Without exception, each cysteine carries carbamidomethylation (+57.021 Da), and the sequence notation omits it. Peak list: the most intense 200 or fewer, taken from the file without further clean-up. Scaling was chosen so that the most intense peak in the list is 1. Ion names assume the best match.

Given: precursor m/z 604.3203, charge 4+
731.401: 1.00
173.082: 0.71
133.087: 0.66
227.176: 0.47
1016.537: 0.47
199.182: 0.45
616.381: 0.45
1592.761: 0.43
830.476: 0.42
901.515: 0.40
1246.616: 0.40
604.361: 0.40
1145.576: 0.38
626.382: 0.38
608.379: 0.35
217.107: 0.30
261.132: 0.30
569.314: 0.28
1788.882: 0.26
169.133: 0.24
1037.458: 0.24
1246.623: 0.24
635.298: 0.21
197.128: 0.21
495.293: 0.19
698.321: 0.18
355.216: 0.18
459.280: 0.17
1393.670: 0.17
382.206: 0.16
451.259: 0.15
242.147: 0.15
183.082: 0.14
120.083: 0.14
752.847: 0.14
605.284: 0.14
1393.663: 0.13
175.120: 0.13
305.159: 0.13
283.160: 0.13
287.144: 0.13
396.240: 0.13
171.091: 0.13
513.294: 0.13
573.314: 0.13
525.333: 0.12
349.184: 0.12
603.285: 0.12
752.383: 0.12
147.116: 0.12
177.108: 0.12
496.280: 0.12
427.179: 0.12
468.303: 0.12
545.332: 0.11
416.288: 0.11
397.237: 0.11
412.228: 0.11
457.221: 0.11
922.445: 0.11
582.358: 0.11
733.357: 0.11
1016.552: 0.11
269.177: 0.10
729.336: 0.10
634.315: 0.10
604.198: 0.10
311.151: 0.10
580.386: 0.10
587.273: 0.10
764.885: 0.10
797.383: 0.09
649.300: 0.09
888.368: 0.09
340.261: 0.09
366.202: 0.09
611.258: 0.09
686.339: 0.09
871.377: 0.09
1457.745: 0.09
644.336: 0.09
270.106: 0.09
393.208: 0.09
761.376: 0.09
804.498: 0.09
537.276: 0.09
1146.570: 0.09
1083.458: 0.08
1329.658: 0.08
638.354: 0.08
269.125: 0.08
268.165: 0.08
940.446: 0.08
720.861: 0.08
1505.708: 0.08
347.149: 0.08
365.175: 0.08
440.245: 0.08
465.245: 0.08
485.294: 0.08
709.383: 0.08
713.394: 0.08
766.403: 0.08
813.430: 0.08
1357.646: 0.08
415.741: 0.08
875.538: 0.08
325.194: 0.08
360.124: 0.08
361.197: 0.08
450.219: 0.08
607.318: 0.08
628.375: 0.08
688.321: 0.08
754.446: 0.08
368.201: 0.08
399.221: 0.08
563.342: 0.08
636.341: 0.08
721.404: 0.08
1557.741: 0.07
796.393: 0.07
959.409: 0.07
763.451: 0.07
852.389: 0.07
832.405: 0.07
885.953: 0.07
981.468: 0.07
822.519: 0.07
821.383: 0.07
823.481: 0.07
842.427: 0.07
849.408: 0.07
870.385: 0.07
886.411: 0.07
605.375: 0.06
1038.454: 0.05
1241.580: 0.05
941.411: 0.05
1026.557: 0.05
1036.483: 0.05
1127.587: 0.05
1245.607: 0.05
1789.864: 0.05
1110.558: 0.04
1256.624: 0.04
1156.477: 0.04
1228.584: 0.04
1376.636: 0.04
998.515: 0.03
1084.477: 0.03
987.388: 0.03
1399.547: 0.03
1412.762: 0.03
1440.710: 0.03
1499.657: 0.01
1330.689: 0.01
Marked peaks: y1 (147.116) | y4 (545.332) | y5 (616.381) | y6 (731.401) | y6^2 (366.202) | y7 (830.476) | y7^2 (415.741) | y8 (901.515) | y8^2 (451.259) | y9 (1016.537) | y10 (1145.576) | y11 (1246.623) | y12 (1393.663) | y13^2 (761.376) | y14 (1592.761) | y16 (1788.882) | b2 (227.176) | b3 (340.261) | b5 (525.333) | b6 (626.382) | b8 (822.519) | y6-H2O (713.394) | y9-H2O (998.515) | y10-H2O (1127.587) | y12-CH4SO (1329.658) | y12-NH3 (1376.636) | y12-H2O^2 (688.321) | y13-NH3^2 (752.847) | y16-H2O^2 (885.953) | b6-H2O (608.379) | b8-H2O (804.498) | b9-H2O (875.538) | a2 (199.182) | PVA internal (268.165) | y10 M+1 (1146.570)
Candidates, best first:
1) ILLQGTPVAQM[+15.9949]TEDAVDAERLK [99%]
Explained intensity: 36%; From protein: Complement C3 (C3, P01024); Neutral mass: 2413.252 Da

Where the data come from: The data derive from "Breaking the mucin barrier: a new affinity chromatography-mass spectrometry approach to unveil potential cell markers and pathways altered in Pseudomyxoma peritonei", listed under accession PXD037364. The study covers Homo sapiens and Trypanosoma cruzi cruzi. The digesting enzyme was trypsin. Data were collected on TripleTOF 6600.